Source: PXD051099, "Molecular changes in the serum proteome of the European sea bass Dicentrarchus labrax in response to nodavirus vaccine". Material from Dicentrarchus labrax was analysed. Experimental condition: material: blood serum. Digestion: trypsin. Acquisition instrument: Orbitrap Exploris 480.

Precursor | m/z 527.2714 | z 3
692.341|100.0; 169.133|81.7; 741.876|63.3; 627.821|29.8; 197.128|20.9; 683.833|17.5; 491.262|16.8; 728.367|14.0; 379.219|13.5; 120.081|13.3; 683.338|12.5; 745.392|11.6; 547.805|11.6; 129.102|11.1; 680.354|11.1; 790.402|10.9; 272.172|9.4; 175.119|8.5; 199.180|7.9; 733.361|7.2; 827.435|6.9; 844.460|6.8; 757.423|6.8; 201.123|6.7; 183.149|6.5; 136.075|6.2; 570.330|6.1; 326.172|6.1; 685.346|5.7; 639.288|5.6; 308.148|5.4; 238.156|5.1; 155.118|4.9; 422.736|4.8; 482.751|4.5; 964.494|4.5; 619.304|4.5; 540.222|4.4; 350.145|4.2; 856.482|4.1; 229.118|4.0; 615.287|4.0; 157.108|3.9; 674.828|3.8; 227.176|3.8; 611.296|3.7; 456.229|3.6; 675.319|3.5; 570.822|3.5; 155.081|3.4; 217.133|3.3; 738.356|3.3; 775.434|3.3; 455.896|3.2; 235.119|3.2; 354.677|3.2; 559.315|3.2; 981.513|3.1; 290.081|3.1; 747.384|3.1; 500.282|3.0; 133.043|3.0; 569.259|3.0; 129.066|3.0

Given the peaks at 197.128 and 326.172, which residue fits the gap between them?
They sit 129.044 apart, and that matches glutamate (E) (residue mass 129.043).

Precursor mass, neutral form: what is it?
1578.792 Da; that is (m/z − 1.00728) times 3.

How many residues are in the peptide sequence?
The peptide is 12 residues long.

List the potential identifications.
PVEC(+57.02)LHVWMRPR
Confidence: 99%

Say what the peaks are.
imm C(cam) (133.043), y1-H2O (157.108), a2 (169.133), y1 (175.119), b2 (197.128), internal VE-CO (201.123), internal VE (229.118), y2 (272.172), internal EC(+57.02) (290.081), b3 (326.172), y6²⁺ (422.736), y7-NH3²⁺ (482.751), y7²⁺ (491.262), internal EC(+57.02)LH (540.222), y8²⁺ (547.805), y4 (559.315), y9-NH3²⁺ (619.304), y9²⁺ (627.821), y10-H2O²⁺ (683.338), y10-NH3²⁺ (683.833), y10²⁺ (692.341), y5-NH3 (728.367), y11-NH3²⁺ (733.361), y11²⁺ (741.876), y5 (745.392), prec²⁺ (790.402), y6-NH3 (827.435), y6 (844.460), y7-NH3 (964.494), y7 (981.513)

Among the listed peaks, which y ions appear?
y1, y2, y4, y5, y6, y7, y8, y9, y10 and y11.

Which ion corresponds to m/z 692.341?
The signal at m/z 692.341 corresponds to y10²⁺, namely the last 10 residues (ECLHVWMRPR), charge 2+.

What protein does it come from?
Alpha-2-macroglobulin (A0A8P4K7D0), residues 641 to 652; number of other genes with the same peptide: 8.

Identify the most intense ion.
m/z 692.341 is due to y10²⁺, that is, the last 10 residues (ECLHVWMRPR), charge 2+.